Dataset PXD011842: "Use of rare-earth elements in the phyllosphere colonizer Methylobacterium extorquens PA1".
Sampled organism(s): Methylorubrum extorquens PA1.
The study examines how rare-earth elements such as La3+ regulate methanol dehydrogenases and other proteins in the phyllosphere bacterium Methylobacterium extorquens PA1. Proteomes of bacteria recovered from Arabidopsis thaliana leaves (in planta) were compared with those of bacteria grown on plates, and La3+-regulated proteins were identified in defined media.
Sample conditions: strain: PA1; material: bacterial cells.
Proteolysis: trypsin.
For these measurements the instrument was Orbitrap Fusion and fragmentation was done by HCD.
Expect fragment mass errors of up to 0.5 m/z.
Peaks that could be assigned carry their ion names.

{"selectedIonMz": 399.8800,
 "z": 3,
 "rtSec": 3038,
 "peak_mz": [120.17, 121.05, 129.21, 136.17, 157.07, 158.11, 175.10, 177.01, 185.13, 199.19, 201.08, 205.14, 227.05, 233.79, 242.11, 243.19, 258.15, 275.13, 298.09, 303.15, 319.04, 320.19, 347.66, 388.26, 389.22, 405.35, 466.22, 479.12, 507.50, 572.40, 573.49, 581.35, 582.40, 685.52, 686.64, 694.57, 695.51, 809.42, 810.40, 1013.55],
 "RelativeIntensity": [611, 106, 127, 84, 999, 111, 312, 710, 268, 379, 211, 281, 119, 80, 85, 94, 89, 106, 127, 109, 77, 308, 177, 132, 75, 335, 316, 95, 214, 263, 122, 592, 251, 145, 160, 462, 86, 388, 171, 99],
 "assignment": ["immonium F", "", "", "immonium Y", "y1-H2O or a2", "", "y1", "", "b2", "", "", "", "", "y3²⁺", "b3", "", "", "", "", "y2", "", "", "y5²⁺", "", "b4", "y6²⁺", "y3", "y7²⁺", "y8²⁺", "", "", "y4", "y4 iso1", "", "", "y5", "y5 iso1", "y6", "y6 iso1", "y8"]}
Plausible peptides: {"ALGFDIDYKR": "high, 99%"}
Modifications: none | Formula: C55H84N14O16 | Theoretical neutral mass: 1196.6190 Da | Cleavages seen: 8 of 9 | Residues the ladder does not order: A1-L2